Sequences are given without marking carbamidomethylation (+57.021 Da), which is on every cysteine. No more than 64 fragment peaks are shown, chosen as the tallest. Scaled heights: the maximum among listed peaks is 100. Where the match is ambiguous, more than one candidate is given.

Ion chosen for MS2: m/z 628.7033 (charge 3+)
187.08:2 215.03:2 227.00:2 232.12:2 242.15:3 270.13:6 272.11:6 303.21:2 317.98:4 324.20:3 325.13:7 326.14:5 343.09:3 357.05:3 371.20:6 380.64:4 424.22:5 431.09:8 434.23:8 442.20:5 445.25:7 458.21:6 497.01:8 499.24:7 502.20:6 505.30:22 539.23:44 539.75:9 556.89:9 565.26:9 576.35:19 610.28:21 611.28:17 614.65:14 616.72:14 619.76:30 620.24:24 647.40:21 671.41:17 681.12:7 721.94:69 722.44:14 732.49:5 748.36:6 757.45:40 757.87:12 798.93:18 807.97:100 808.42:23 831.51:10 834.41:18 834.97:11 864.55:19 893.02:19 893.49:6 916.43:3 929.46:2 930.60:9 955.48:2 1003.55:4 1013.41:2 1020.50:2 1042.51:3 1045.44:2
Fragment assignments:
mz,ion
565.26,y10^2+
671.41,y12^2+
721.94,y13^2+
757.45,y14^2+
807.97,y15^2+
539.23,y15^3+
864.55,y16^2+
893.02,y17^2+
270.13,b3
371.20,b4
442.20,b5
798.93,y15-H2O^2+
424.22,b5-H2O
834.41,b9-H2O
242.15,a3
Peptide candidates:
  VGITATVIPEYVGLARPK, probability 90%
Mods: none; Formula: C87H146N22O24; Theoretical neutral mass: 1883.0880 Da; Error: +0.0 ppm; Bond coverage: 7 of 17; Protein match: AAA domain-containing protein (BAE27_02320, A0A1E7YQ84); Measured neutral mass: 1883.088 Da

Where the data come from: The sample was taken from Acidithiobacillus caldus. Part of a biomining project studying planktonic and mineral-attached (biofilm) cells of acidophilic bacteria during chalcopyrite bioleaching, alone or in combinations and inoculation orders. This dataset holds proteomes of planktonic Acidithiobacillus caldus cells. Cells pelleted, proteins acetone-precipitated, urea/thiourea dissolved, reduced, alkylated, digested with LysC and trypsin, STAGE-tip cleanup; nanoUPLC HSS T3 C18, 180 min gradient, LTQ Orbitrap Elite positive mode, CID ion-trap MS/MS. Sample details: material: planktonic cells. Protein digestion was performed with trypsin. The spectra were recorded on LTQ Orbitrap Elite. Low-resolution MS/MS; allow 0.5 m/z on fragment masses.